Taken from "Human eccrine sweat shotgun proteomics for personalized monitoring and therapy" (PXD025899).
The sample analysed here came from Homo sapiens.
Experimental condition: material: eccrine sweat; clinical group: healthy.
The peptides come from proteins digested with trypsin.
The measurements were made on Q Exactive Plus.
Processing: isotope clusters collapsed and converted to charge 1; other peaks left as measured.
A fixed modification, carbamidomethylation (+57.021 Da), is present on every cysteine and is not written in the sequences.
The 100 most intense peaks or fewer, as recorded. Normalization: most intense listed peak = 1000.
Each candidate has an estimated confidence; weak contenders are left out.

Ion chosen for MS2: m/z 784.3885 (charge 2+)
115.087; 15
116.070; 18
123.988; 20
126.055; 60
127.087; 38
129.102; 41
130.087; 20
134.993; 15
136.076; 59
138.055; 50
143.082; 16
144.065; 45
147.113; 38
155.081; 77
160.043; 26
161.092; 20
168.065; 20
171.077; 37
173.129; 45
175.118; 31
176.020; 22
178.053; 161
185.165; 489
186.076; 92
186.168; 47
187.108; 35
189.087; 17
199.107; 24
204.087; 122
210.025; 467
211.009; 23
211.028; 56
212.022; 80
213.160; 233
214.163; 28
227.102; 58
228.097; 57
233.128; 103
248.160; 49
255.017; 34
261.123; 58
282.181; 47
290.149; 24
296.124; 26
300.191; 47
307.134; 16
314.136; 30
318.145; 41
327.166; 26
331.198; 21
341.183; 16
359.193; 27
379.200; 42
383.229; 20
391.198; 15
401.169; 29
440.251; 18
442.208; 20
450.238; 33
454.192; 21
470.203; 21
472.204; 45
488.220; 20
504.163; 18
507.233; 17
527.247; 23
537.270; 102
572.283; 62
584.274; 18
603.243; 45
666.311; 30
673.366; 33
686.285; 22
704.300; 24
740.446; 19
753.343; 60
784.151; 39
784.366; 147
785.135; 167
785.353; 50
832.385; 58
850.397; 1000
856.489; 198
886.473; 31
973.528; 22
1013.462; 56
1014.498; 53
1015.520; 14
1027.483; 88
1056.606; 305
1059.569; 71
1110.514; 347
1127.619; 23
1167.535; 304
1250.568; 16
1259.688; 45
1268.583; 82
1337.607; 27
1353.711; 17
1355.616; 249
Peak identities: 147.113 [y1]; 248.160 [y2]; 379.200 [y3]; 450.238 [y4]; 537.270 [y5]; 666.311 [y6]; 753.343 [y7]; 850.397 [y8]; 1013.462 [y9]; 507.233 [y9++]; 1110.514 [y10]; 1167.535 [y11]; 584.274 [y11++]; 1268.583 [y12]; 1355.616 [y13]; 213.160 [b2]; 300.191 [b3]; 129.102 [y1-H2O]; 130.087 [y1-NH3]; 832.385 [y8-H2O]; 1250.568 [y12-H2O]; 1337.607 [y13-H2O]; 282.181 [b3-H2O]; 383.229 [b4-H2O]; 440.251 [b5-H2O]; 185.165 [a2]; 127.087 [internal GP-CO]; 155.081 [internal GP]; 161.092 [internal ST-CO]; 171.077 [internal ST-H2O]; 187.108 [internal VS]; 189.087 [internal ST]; 233.128 [internal PY-CO]; 261.123 [internal PY]; 296.124 [internal PSE-H2O]; 314.136 [internal PSE]; 318.145 [internal GPY]; 401.169 [internal PSES]; 472.204 [internal PSESA]; 603.243 [internal PSESAM]; 136.076 [Imm-Y]; 186.168 [a2 iso1]; 214.163 [b2 iso1]
Peptide call: IVSTGPYPSESAMTK, confident
Modifications: none
Calculated monoisotopic mass: 1566.7600 Da
Matched intensity: 56%
Bond coverage: 13 of 14
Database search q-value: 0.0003
Protein's organism: Homo sapiens
Precursor neutral mass: 1566.762 Da